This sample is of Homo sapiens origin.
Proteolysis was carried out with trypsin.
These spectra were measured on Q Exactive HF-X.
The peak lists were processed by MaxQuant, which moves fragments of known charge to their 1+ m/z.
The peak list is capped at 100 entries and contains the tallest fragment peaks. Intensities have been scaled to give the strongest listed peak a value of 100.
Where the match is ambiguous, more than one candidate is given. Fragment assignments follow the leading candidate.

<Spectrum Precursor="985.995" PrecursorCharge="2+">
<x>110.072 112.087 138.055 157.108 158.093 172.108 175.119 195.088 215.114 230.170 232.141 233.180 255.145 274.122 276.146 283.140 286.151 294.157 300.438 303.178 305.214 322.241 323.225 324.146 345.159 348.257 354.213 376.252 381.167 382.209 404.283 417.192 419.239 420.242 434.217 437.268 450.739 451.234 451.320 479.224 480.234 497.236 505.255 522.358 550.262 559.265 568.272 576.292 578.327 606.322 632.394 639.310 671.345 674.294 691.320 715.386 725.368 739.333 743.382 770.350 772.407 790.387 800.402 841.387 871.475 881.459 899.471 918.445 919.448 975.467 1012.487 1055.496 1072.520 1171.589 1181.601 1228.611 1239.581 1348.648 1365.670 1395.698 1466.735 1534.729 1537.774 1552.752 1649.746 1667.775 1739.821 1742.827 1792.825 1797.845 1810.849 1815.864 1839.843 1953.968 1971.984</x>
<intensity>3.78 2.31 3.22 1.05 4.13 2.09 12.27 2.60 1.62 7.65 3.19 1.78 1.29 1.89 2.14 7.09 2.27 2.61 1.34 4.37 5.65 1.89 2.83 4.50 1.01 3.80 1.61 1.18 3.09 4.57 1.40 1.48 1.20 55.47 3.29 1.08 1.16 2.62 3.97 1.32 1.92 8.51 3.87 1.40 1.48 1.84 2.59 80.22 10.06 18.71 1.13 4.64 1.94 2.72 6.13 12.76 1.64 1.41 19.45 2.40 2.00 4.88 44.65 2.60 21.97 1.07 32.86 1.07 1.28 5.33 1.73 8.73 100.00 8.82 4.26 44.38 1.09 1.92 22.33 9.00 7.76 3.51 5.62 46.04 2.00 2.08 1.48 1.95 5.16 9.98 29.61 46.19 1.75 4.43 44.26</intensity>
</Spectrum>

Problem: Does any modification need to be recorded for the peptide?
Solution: Yes; a TMTpro tag on the N-terminus.

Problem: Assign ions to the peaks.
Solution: [(110.072, "imm(H)"), (112.087, "imm(R-NH3)"), (157.108, "y1-H2O"), (158.093, "y1-NH3"), (175.119, "y1"), (195.088, "int(HG)"), (215.114, "y2-NH3"), (232.141, "y2"), (274.122, "int(AAM)"), (283.140, "int(PGQ)"), (286.151, "y3-NH3"), (294.157, "int(HGV)"), (303.178, "y3"), (305.214, "cleaved tag"), (324.146, "int(WH)"), (345.159, "int(AAMA)"), (381.167, "int(WHG)"), (382.209, "int(VPGQ)"), (417.192, "y4-NH3"), (420.242, "b1"), (434.217, "y4"), (480.234, "int(WHGV)"), (497.236, "int(PGQVD)"), (505.255, "y5"), (559.265, "y6-NH3"), (568.272, "int(PGQVDA)"), (576.292, "y6"), (578.327, "a2"), (606.322, "b2"), (674.294, "y7-NH3"), (691.320, "y7"), (715.386, "a3"), (725.368, "b3-H2O"), (743.382, "b3"), (772.407, "a4"), (790.387, "y8"), (800.402, "b4"), (871.475, "a5"), (881.459, "b5-H2O"), (899.471, "b5"), (918.445, "y9"), (975.467, "y10"), (1055.496, "y11-NH3"), (1072.520, "y11"), (1171.589, "y12"), (1181.601, "b8"), (1228.611, "y13"), (1348.648, "y14-NH3"), (1365.670, "y14"), (1395.698, "b10"), (1466.735, "b11"), (1534.729, "y15-NH3"), (1537.774, "b12")]

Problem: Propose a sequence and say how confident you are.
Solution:
1) (tmtpro)-DWHGVPGQVDAAMAGR, very high, 99%

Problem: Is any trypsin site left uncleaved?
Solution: Missed sites: 0.

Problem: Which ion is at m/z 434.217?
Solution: Assignment for m/z 434.217: y4, i.e. the last 4 residues (MAGR), charge 1+.

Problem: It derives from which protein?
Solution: Vitronectin (VTN, P04004), residues 338 to 353.